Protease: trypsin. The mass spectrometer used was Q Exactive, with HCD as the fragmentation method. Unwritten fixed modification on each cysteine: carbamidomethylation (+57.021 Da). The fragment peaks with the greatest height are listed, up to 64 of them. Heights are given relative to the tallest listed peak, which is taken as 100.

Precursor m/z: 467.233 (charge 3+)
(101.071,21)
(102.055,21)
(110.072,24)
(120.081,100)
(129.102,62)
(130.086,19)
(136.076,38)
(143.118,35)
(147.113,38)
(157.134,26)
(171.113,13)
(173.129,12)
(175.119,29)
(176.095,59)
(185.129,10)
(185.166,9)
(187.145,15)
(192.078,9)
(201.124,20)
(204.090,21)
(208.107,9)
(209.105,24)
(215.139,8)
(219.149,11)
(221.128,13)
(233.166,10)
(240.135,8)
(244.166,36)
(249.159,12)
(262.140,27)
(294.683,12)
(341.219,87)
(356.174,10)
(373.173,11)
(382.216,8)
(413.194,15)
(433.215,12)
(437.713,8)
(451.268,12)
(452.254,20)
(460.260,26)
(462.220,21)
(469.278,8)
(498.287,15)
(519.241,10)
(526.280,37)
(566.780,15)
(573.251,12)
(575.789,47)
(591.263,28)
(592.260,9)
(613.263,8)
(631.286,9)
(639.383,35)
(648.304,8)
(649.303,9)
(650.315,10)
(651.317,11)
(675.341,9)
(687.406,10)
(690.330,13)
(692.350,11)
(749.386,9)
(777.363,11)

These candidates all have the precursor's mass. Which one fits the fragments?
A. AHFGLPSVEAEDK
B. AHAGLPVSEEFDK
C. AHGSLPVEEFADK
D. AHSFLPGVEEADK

A. Matched ions (b and y): 11 for A, 3 for B, 3 for C and 6 for D.

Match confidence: near certain, 99%
Peak annotations: 120.081 imm. F; 129.102 y1-H2O; 147.113 y1; 526.280 b5; 591.263 y5; 262.140 y2; 110.072 imm. H; 209.105 b2; 102.055 imm. E; 462.220 y4; 130.086 y1-NH3; 498.287 a5; 413.194 b4; 690.330 y6; 573.251 y5-H2O; 373.173 y3-H2O; 777.363 y7; 692.350 b7-H2O; 356.174 b3; 437.713 y8 2+